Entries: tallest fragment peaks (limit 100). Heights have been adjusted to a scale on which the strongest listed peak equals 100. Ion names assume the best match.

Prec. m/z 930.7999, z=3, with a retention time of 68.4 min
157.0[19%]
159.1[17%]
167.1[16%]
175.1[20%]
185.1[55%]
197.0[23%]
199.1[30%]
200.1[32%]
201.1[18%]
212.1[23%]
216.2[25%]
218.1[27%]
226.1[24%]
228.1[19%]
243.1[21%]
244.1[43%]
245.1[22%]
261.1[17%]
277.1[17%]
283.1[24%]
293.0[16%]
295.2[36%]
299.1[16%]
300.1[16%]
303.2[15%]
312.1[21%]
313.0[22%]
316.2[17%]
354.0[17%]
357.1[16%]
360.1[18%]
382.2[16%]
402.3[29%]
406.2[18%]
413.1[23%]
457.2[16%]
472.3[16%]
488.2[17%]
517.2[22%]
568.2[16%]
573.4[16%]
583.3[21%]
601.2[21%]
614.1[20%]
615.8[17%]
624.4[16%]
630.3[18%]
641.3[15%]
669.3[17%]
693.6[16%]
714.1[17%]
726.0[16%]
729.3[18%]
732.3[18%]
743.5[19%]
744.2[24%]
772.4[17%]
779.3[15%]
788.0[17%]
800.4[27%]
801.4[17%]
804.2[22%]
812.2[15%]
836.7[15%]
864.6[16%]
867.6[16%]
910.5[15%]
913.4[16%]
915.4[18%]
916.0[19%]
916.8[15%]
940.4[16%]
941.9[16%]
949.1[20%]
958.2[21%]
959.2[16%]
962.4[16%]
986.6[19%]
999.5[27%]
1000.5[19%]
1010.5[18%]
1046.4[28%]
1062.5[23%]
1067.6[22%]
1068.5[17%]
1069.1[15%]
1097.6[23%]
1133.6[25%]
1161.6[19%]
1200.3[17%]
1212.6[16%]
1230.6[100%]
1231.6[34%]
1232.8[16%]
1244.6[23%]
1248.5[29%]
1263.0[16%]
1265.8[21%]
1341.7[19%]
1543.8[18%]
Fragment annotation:
* 218.1 = y2 +AK
* 402.3 = y4 +AI
* 517.2 = y5 +D
* 630.3 = y6 +L
* 743.5 = y7 +I
* 800.4 = y8 +G
* 915.4 = y9 +D
* 1046.4 = y10 +M
* 1133.6 = y11 +S
* 1230.6 = y12 +P
* 958.2 = y19^2
* 277.1 = b2 +YL
* 1062.5 = b9
* 1161.6 = b10 +V
* 1248.5 = b11 +S
* 200.1 = y2-18
* 1212.6 = y12-18
* 729.3 = b6-18
* 801.4 = y8 13C
* 1231.6 = y12 13C
Peptide candidates:
- YLKNEVEEGVSPSQPSMDGILDAIAK (prob. 0.99)
Molecular formula: C121H196N30O43S; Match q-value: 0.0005; Protein's organism: Homo sapiens; Neutral mass: 2789.378 Da; Order not fixed by the main ion series: Y1-L2, K3-E7, E8-G9, P12-Q14, A23-I24, A25-K26

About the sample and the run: The analysed material came from Homo sapiens. Experimental condition: strain: U2OS; material: cell lysate immunoprecipitate; treatment: neocarzinostatin; time: 2 h; antibody: control IgG; extract: immunoprecipitation, on-bead digestion. Proteolysis: trypsin. For these measurements the instrument was Orbitrap Fusion Lumos and fragmentation was done by HCD. Low-resolution MS/MS; allow 0.5 m/z on fragment masses.